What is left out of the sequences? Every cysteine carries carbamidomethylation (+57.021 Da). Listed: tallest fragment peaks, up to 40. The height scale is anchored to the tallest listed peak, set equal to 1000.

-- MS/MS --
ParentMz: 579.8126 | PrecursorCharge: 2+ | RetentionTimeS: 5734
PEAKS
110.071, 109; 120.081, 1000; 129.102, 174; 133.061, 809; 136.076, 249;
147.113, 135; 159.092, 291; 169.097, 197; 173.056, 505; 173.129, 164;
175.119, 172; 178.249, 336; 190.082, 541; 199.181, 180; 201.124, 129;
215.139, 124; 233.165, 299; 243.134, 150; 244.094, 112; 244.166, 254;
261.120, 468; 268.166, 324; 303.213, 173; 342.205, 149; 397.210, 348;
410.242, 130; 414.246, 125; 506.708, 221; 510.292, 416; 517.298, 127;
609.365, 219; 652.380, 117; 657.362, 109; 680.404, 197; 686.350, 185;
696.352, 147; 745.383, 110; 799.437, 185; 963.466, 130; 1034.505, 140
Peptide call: AAFPAVELVAGN
Assignment confidence: 0.90
Not ruled out: none in contention
Modified residues: none; Molecular formula: C53H83N13O16; Calculated monoisotopic mass: 1157.6081 Da; Explained intensity: 53%; Backbone bonds with an ion: 5 of 11; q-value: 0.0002; Measured neutral mass: 1157.611 Da; Peptide ends: one end was not made by the enzyme; Residues the ladder does not order: A1-E7
Fragment assignments: 133.061 [y1] | 190.082 [y2] | 261.120 [y3] | 686.350 [b7] | 799.437 [b8] | 173.056 [y2-NH3] | 244.094 [y3-NH3] | 268.166 [internal PAV] | 342.205 [internal VEL] | 397.210 [internal PAVE] | 510.292 [internal PAVEL] | 609.365 [internal PAVELV] | 120.081 [F immonium]

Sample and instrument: Sample origin: Moorella thermoacetica ATCC 39073. Recorded for this sample: strain: ATCC 39073. The protease here was trypsin. Precursors were fragmented using HCD; instrument: Orbitrap Fusion Lumos.